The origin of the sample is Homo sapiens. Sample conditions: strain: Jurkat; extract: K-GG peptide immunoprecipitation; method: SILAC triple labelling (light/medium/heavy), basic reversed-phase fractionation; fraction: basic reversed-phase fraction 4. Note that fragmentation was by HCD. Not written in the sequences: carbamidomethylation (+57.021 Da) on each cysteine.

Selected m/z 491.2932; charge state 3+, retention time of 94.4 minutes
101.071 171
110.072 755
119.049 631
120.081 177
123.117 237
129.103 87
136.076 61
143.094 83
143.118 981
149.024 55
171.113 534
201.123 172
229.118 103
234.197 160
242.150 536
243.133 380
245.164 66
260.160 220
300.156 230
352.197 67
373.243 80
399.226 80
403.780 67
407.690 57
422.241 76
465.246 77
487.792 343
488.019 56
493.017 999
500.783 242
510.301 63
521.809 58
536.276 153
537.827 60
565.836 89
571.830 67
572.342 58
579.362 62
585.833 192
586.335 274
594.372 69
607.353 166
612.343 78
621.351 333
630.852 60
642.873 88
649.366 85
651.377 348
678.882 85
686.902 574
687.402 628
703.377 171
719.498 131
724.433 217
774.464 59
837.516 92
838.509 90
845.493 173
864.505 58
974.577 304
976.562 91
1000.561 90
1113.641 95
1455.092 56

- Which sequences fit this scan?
  VADLVHILTHLQL [99%]

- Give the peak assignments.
  143.118 a2, 110.072 Imm-H, 687.402 y12 2+ 13C, 686.902 y12 2+, 242.150 y2-H2O, 171.113 b2, 243.133 y2-NH3, 651.377 y11 2+, 487.792 y8 2+, 974.577 y8, 300.156 ADL internal, 260.160 y2, 724.433 y6, 101.071 Imm-Q, 837.516 y7, 642.873 y11-NH3 2+, 373.243 y3, 399.226 b4, 465.246 DLVH internal, 352.197 LTH internal, 510.301 y4

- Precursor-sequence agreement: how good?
  The deviation from the calculated m/z of 491.2926 is +1.3 ppm.

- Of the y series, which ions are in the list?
  y2, y3, y4, y6, y7, y8, y11 and y12.

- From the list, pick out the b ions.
  b2 and b4.

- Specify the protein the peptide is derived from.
  Interleukin-1 receptor-associated kinase 1 (IRAK1, P51617), residues 80 to 92.